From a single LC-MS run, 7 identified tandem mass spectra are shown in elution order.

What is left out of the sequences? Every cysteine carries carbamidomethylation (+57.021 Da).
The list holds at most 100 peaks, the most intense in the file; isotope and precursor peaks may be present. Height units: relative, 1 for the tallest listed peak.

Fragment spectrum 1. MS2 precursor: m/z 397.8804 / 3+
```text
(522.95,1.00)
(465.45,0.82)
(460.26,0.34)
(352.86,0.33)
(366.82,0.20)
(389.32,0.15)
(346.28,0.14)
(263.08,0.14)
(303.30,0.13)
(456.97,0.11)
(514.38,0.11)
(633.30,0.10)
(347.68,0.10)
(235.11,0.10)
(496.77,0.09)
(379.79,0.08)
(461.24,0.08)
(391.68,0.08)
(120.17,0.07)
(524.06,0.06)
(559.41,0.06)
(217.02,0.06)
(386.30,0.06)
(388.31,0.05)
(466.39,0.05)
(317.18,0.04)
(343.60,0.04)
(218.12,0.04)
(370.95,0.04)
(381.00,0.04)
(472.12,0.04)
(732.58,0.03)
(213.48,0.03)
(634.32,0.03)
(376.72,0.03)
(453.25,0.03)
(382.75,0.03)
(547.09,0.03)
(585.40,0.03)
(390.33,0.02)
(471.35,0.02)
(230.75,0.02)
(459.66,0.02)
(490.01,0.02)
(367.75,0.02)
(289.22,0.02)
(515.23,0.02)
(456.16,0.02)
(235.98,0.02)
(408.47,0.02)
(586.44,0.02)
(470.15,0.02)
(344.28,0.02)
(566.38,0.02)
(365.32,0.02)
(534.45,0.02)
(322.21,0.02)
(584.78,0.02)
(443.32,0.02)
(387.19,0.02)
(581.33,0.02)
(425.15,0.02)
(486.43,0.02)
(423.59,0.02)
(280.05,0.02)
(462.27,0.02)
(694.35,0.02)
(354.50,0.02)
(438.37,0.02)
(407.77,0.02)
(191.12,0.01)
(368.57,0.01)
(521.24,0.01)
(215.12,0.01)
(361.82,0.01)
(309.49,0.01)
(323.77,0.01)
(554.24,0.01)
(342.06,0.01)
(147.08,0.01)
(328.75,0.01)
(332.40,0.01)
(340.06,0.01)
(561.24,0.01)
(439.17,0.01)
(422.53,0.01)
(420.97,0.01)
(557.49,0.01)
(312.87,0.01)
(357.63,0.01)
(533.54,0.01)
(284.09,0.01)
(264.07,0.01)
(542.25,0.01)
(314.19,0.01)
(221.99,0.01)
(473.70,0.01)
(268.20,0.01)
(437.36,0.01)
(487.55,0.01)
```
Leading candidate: FDDRVVNGAAK (99%)
Elemental formula: C51H82N16O17
Monoisotopic mass: 1190.6044 Da
Ion assignments: 230.75 [y5(2+)] | 235.11 [a2] | 263.08 [b2] | 289.22 [y3] | 317.18 [b5(2+)] | 346.28 [y4] | 366.82 [b6(2+)] | 460.26 [y5] | 461.24 [y5 13C] | 465.45 [y9(2+)] | 514.38 [b10-H2O(2+) or y10-NH3(2+)] | 522.95 [y10(2+)] | 559.41 [y6] | 633.30 [b5] | 634.32 [b5 13C]

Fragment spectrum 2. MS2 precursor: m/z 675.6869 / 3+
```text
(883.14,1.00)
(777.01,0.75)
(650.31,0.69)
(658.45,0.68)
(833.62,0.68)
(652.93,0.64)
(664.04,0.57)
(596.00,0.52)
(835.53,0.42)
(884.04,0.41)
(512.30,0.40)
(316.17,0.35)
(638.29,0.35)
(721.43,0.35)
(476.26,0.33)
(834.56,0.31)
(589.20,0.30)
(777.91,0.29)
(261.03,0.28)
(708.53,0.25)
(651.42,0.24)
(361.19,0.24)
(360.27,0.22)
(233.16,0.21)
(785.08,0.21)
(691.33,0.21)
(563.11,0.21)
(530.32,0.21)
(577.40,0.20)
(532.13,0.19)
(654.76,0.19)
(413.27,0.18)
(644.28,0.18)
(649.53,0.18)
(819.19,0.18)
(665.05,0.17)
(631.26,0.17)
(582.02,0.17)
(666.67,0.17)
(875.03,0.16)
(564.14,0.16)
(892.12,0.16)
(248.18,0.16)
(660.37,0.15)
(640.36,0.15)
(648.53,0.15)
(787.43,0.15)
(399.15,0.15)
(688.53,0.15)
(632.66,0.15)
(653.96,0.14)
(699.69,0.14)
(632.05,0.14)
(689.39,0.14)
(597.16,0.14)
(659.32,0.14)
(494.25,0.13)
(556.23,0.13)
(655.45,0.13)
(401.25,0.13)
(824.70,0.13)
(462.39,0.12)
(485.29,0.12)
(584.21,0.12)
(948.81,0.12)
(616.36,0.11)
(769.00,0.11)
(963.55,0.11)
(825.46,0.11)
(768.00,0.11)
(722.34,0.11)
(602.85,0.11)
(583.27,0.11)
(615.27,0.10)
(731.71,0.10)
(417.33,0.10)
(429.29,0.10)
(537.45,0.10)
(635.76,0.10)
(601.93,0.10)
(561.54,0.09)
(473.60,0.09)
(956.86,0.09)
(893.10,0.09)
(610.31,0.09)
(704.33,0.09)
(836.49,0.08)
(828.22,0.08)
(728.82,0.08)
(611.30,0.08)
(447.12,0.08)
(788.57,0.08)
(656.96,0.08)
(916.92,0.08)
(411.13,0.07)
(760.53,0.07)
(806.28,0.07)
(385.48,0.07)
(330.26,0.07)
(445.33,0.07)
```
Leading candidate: IFVLHADHEQNASTSTVR (99%)
Elemental formula: C87H137N27O29
Monoisotopic mass: 2024.0076 Da
Ion assignments: 233.16 [a2] | 360.27 [b3] | 462.39 [y4] | 532.13 [b9(2+)] | 589.20 [y16(3+)] | 596.00 [b10(2+)] | 610.31 [b5] | 615.27 [y11(2+)] | 638.29 [y17(3+)] | 650.31 [y6] | 651.42 [y6 13C] | 652.93 [b11(2+)] | 688.53 [b12(2+)] | 708.53 [y13(2+)] | 721.43 [y7] | 722.34 [y7 13C] | 777.01 [y14(2+)] | 833.62 [y15(2+)] | 835.53 [y8] | 836.49 [y8 13C] | 883.14 [y16(2+)] | 916.92 [b17-H2O(2+)] | 963.55 [y9]

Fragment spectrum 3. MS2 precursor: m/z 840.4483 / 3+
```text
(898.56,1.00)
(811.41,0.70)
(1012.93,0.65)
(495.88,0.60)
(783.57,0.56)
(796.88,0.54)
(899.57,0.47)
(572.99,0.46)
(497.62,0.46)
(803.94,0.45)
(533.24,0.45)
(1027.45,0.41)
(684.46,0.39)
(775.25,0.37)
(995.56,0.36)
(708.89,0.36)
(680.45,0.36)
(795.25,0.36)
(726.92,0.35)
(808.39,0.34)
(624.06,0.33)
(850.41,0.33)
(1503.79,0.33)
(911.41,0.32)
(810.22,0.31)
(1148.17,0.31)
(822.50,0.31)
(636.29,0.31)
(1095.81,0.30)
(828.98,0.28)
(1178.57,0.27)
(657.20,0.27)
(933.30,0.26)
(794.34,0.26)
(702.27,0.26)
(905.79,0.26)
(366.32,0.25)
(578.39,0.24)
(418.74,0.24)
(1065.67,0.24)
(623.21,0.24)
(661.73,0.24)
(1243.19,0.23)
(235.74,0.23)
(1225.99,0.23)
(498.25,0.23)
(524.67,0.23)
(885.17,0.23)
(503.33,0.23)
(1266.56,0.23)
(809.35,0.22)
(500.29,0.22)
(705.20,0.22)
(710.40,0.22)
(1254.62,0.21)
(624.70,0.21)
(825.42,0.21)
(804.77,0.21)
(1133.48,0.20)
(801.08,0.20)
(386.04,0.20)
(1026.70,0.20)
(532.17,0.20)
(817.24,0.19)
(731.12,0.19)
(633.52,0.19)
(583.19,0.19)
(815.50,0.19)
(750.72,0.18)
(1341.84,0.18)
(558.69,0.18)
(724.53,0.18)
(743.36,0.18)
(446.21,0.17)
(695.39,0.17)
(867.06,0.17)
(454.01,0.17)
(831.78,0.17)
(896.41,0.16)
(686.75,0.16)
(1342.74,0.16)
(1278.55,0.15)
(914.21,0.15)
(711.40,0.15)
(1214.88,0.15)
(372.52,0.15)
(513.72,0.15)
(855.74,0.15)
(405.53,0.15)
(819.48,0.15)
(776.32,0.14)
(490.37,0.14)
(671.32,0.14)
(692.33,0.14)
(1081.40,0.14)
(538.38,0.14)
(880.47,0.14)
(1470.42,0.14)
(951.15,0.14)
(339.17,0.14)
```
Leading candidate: RSHDALEANALSVEKSTGEVHLR (99%)
Elemental formula: C105H175N35O37
Monoisotopic mass: 2518.2888 Da
Ion assignments: 497.62 [b9(2+)] | 533.24 [b10(2+)] | 578.39 [y10(2+)] | 623.21 [b18(3+)] | 633.52 [b12(2+)] | 671.32 [y12(2+)] | 680.45 [b6] | 692.33 [y6-H2O] | 710.40 [y6] | 811.41 [y7 or b15(2+)] | 880.47 [b8] | 898.56 [y8] | 899.57 [y8 13C] | 905.79 [b17(2+)] | 1012.93 [y19(2+)] | 1026.70 [y9] | 1065.67 [b10] | 1178.57 [b11] | 1254.62 [y11] | 1341.84 [y12] | 1342.74 [y12 13C]

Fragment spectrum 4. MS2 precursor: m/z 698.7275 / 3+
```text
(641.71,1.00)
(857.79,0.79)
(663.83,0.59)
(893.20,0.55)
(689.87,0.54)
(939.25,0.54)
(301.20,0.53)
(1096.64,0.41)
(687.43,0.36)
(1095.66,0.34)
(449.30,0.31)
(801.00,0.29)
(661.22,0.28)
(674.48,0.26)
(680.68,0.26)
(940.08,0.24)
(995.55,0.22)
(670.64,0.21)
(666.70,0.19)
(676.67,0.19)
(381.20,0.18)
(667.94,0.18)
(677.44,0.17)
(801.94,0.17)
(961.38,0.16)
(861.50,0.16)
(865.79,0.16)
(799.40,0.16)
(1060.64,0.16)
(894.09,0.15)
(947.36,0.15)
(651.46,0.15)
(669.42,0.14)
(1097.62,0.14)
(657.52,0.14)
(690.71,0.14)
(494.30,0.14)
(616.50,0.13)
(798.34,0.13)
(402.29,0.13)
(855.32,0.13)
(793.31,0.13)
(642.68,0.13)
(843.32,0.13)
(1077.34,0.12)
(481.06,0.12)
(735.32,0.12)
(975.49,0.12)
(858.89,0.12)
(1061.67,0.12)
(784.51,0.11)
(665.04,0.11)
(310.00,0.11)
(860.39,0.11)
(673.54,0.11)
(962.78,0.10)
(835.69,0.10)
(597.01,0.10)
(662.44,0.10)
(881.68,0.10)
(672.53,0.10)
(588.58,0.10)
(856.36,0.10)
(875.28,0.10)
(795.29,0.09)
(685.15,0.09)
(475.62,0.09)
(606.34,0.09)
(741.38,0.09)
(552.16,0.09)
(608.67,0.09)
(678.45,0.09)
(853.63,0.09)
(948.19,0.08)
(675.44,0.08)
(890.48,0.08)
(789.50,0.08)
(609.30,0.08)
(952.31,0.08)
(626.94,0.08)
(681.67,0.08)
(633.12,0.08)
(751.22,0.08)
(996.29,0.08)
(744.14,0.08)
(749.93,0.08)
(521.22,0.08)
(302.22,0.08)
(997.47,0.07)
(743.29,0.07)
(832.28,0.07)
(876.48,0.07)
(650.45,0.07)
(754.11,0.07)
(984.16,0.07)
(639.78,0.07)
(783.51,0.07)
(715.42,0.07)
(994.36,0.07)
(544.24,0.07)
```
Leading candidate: ATHAIVAELKSLAKPCADAK (99%)
Elemental formula: C91H156N26O28S
Monoisotopic mass: 2093.1303 Da
Ion assignments: 381.20 [b4] | 494.30 [b5] | 641.71 [y18(3+)] | 651.46 [y12(2+)] | 661.22 [y6] | 789.50 [y7] | 793.31 [b8] | 801.00 [y15(2+)] | 857.79 [y16(2+)] | 860.39 [y8] | 881.68 [b17(2+)] | 893.20 [y17(2+)] | 939.25 [b18(2+)] | 1060.64 [y10] | 1061.67 [y10 13C]

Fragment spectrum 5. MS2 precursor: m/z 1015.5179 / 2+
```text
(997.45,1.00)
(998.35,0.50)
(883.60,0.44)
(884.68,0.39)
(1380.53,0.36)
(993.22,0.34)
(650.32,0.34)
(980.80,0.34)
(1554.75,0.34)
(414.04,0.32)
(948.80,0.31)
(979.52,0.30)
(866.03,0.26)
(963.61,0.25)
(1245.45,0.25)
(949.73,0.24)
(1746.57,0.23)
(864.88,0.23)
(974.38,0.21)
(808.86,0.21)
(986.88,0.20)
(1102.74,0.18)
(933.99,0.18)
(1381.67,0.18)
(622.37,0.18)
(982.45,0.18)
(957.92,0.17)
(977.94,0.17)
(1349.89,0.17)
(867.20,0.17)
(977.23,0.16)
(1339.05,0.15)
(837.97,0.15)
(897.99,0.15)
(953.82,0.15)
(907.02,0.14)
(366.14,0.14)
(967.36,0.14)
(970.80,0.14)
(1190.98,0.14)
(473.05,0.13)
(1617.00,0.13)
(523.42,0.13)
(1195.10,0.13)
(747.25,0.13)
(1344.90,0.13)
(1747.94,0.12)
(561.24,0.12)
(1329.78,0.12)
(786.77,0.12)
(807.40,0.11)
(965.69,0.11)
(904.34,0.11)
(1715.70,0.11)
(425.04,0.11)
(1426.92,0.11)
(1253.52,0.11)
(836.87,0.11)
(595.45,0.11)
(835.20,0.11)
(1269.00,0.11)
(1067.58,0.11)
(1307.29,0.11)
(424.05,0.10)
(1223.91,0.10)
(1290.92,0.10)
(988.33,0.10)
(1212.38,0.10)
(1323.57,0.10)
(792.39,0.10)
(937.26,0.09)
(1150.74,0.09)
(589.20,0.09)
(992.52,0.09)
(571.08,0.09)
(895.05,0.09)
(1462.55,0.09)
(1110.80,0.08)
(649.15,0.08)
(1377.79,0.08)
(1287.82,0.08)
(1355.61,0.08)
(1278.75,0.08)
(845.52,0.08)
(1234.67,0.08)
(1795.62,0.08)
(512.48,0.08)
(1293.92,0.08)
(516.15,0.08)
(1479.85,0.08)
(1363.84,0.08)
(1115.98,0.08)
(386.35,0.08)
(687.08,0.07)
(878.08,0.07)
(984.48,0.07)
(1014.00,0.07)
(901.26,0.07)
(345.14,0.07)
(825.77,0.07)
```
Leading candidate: FHEHVGTLEEVYLNGSAK (99%)
Elemental formula: C91H136N24O29
Monoisotopic mass: 2028.9905 Da
Ion assignments: 345.14 [y4-NH3] | 386.35 [a3] | 414.04 [b3] | 589.20 [y6] | 622.37 [a5] | 650.32 [b5] | 980.80 [y9] | 1278.75 [b11] | 1323.57 [y12] | 1363.84 [y13-NH3] | 1380.53 [y13] | 1381.67 [y13 13C] | 1479.85 [y14] | 1554.75 [b13] | 1617.00 [y15]

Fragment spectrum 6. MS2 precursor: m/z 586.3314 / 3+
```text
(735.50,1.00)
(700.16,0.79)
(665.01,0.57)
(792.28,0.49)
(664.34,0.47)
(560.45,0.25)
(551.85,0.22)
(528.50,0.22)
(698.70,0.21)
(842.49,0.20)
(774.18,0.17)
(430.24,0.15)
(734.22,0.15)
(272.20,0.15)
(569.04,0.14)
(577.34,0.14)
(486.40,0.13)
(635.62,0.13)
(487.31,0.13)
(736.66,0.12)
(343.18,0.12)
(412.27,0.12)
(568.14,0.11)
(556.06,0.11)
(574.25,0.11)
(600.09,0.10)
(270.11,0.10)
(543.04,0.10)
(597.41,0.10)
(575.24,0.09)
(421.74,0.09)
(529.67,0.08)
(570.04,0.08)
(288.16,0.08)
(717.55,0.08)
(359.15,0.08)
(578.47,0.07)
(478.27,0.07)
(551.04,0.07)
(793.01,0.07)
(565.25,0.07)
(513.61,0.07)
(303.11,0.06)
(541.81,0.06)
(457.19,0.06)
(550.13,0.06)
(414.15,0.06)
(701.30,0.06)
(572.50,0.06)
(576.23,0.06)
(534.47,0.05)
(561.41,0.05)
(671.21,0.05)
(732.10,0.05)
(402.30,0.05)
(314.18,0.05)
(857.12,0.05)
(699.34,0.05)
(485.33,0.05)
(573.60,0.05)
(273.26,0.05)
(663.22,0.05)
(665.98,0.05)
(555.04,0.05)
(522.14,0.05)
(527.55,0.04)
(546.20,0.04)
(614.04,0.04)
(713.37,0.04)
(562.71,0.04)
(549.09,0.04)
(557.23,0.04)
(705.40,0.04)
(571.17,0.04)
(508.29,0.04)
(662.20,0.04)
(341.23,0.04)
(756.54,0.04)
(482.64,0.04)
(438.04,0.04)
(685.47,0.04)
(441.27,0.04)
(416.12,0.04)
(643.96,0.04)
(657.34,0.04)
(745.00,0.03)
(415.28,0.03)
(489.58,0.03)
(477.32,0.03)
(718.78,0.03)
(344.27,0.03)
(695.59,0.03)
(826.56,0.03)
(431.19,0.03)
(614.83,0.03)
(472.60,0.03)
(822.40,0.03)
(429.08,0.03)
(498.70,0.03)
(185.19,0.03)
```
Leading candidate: SSLAAGVEAGLVEELRR (99%)
Elemental formula: C74H129N23O26
Monoisotopic mass: 1755.9479 Da
Ion assignments: 270.11 [b3-H2O] | 288.16 [b3] | 359.15 [b4] | 412.27 [b5-H2O] | 430.24 [b5] | 431.19 [b5 13C] | 486.40 [y8(2+)] | 528.50 [b12(2+) or y15(3+)] | 664.34 [y12(2+)] | 700.16 [y13(2+)] | 735.50 [y14(2+)] | 792.28 [y15(2+) or b16(2+)]

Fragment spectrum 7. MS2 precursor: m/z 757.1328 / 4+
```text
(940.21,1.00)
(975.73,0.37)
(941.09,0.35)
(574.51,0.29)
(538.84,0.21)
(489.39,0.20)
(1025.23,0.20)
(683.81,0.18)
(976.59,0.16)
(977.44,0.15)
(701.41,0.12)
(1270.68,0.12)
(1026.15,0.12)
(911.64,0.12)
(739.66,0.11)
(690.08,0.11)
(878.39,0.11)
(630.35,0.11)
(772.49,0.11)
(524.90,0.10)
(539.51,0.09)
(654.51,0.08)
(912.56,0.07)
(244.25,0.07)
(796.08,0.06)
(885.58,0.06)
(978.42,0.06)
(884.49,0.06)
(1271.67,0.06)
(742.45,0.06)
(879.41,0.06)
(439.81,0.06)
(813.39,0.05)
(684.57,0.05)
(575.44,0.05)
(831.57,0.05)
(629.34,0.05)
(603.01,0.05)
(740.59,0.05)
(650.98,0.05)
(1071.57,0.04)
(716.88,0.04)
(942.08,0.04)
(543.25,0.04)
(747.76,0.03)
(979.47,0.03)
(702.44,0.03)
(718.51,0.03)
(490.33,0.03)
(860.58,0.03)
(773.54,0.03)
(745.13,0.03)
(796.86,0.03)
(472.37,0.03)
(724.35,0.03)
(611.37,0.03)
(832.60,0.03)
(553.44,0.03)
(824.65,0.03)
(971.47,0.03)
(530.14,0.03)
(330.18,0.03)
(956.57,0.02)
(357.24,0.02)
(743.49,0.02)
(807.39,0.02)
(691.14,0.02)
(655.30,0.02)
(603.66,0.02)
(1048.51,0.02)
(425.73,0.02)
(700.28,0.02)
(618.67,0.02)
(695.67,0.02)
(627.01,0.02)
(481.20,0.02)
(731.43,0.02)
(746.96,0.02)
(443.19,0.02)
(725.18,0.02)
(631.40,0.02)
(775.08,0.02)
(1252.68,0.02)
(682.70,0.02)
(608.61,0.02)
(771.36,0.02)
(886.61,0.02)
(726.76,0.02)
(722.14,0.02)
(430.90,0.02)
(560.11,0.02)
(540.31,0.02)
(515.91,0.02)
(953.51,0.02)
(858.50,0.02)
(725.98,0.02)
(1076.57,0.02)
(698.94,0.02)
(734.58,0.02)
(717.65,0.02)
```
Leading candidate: NREFMEAVVAGCALVAAADGSISSSEKQK (90%)
Elemental formula: C126H209N37O45S2
Monoisotopic mass: 3024.4645 Da
Ion assignments: 489.39 [b8(2+)] | 538.84 [b9(2+)] | 574.51 [b10(2+)] | 654.51 [y13(2+)] | 683.81 [y21(3+)] | 690.08 [y14(2+)] | 739.66 [y15(2+)] | 796.08 [y16(2+)] | 807.39 [b6] | 824.65 [b15(2+)] | 831.57 [y17(2+)] | 878.39 [b7] | 879.41 [b7 13C] | 911.64 [y18(2+)] | 940.21 [y19(2+)] | 975.73 [y20(2+)] | 1025.23 [y21(2+)]

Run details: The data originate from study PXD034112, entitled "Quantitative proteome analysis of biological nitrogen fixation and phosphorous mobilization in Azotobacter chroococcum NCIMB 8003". Cells washed in phosphate buffer, sonicated, proteins precipitated with 2D Clean-Up kit, resuspended in urea buffer; label-free LC-MS/MS on Orbitrap Fusion. Recorded for this sample: organism: Azotobacter chroococcum; strain: NCIMB 8003; material: cells. Cleavage enzyme: trypsin. Mass spectrometer: Orbitrap Fusion. Fragmentation method: CID. Fragment m/z values are accurate only to about 0.5.